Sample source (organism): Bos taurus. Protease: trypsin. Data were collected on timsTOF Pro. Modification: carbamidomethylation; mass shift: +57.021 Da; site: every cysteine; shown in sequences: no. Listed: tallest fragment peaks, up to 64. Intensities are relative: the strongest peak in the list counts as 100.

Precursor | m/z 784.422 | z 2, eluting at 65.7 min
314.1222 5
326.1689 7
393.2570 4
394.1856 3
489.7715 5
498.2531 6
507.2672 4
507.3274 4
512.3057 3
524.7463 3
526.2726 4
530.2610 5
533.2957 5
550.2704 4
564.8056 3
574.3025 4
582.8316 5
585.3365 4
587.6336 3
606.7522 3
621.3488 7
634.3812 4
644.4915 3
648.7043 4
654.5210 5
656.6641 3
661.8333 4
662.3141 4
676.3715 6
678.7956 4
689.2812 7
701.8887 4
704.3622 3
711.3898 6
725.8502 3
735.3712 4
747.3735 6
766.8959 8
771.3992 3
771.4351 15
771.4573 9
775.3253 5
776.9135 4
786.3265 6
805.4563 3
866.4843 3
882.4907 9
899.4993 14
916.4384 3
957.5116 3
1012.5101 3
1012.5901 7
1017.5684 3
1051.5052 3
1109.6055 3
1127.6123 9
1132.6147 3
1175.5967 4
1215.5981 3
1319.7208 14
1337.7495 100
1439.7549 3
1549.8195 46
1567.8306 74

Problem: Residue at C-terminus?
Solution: Lysine, symbol K.

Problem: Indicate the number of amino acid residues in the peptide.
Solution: 13 residues in total.

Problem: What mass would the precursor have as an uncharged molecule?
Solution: 1566.829 Da. Working: subtract the proton mass 1.00728 from the m/z, then multiply by 2.

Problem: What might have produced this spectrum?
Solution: ETPLDLQHQLFVK (confidence 0.99)

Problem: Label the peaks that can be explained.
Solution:
mz,ion
1337.7495,y11
1567.8306,p
899.4993,y7
1319.7208,y11-18
771.4573,y6
882.4907,y7-17
1127.6123,y9
1012.5901,y8
326.1689,internal PLD
711.3898,y12-17^2+
661.8333,b11^2+
393.2570,y3
507.2672,internal LQHQ
1175.5967,b10
526.2726,internal HQLF
634.3812,y5
1109.6055,y9-18
916.4384,b8-18
704.3622,internal PLDLQH

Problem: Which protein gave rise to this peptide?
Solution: Chitobiosyldiphosphodolichol beta-mannosyltransferase (ALG1, F1N2J7), residues 224 to 236.

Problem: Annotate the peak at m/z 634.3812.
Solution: m/z 634.3812 is due to y5, that is, the last 5 residues (QLFVK), charge 1+.

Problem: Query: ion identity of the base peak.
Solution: m/z 1337.7495 is assigned as y11, that is, the last 11 residues (PLDLQHQLFVK), charge 1+.

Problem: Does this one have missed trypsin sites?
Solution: No site was missed.